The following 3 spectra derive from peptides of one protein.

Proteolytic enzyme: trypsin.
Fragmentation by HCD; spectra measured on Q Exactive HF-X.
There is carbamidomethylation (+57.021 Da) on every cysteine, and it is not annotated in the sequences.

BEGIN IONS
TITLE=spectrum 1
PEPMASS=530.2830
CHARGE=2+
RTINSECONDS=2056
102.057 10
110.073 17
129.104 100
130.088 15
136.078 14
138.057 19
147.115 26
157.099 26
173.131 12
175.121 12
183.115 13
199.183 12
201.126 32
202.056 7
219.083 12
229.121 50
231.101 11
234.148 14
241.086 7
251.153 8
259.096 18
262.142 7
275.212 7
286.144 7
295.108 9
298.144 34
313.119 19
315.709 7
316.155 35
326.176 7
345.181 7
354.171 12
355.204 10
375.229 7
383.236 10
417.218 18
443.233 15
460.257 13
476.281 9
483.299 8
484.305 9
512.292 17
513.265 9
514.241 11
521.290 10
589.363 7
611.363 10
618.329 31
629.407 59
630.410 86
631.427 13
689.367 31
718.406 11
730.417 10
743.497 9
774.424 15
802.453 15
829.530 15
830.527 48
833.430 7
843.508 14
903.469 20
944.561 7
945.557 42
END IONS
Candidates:
1) GVEYVHIDK [0.99]
Annotated peaks: 147.115 (y1), 262.142 (y2), 375.229 (y3), 512.292 (y4), 611.363 (y5), 774.424 (y6), 903.469 (y7), 157.099 (b2), 286.144 (b3), 130.088 (y1-NH3), 443.233 (y7-H2O^2), 129.104 (a2), 102.057 (imm. E), 110.073 (imm. H), 136.078 (imm. Y)
Probably mixed in: IDSLPSGLKK (2+, m/z 529.32): 229.121 (b2), 275.212 (y2), 316.155 (b3), 629.407 (y6), 829.530 (y8), 944.561 (y9)

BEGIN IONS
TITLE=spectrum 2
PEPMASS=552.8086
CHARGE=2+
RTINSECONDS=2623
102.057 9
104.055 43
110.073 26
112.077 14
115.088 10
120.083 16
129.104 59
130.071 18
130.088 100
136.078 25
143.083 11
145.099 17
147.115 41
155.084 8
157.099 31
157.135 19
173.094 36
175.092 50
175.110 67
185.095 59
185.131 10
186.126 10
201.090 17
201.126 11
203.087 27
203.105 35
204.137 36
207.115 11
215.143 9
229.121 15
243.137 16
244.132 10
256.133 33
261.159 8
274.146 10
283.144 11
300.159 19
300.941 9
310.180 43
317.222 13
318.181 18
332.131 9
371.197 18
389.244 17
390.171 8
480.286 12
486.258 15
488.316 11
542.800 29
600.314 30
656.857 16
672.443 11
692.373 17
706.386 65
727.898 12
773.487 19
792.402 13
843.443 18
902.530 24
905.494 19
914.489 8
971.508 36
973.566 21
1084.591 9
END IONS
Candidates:
1) MAETALVLEK [0.99]
Annotated peaks: 147.115 (y1), 389.244 (y3), 488.316 (y4), 672.443 (y6), 773.487 (y7), 902.530 (y8), 973.566 (y9), 203.087 (b2), 332.131 (b3), 129.104 (y1-H2O), 130.088 (y1-NH3), 175.092 (a2), 102.057 (imm. E), 104.055 (imm. M)

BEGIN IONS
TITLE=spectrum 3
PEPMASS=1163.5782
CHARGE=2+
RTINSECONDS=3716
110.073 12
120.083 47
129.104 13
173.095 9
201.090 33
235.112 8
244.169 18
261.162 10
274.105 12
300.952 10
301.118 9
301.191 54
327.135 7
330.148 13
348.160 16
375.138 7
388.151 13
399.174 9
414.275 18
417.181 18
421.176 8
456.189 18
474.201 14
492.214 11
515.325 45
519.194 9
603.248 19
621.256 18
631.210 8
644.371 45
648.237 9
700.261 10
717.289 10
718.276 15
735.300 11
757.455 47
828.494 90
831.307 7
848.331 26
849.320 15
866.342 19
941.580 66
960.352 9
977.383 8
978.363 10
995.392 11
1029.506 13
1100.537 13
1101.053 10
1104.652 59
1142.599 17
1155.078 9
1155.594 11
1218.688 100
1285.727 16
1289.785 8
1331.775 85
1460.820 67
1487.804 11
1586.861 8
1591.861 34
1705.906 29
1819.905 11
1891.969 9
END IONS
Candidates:
1) EAFSGENMELNYLALETLGPK [0.99]
Annotated peaks: 244.169 (y2), 301.191 (y3), 414.275 (y4), 515.325 (y5), 644.371 (y6), 757.455 (y7), 828.494 (y8), 941.580 (y9), 1104.652 (y10), 1218.688 (y11), 1331.775 (y12), 1460.820 (y13), 1591.861 (y14), 1705.906 (y15), 1891.969 (y17), 201.090 (b2), 348.160 (b3), 492.214 (b5), 621.256 (b6), 735.300 (b7), 866.342 (b8), 995.392 (b9), 129.104 (y1-H2O), 330.148 (b3-H2O), 417.181 (b4-H2O), 474.201 (b5-H2O), 603.248 (b6-H2O), 717.289 (b7-H2O), 718.276 (b7-NH3), 848.331 (b8-H2O), 849.320 (b8-NH3), 977.383 (b9-H2O), 978.363 (b9-NH3), 173.095 (a2), 1155.078 (p-NH3^2), 235.112 (int. FS), 274.105 (int. SGE), 301.118 (int. GEN), 375.138 (int. ENM), 388.151 (int. SGEN), 421.176 (int. FSGE), 120.083 (imm. F)

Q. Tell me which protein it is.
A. Glycine--tRNA ligase beta subunit (glyS, A0AAW9K0B3, Carnobacterium maltaromaticum).

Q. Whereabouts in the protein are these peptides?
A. GVEYVHIDK (111-119), MAETALVLEK (564-573), EAFSGENMELNYLALETLGPK (630-650).

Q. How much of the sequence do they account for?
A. Coverage: 40 of 694 residues, 6%.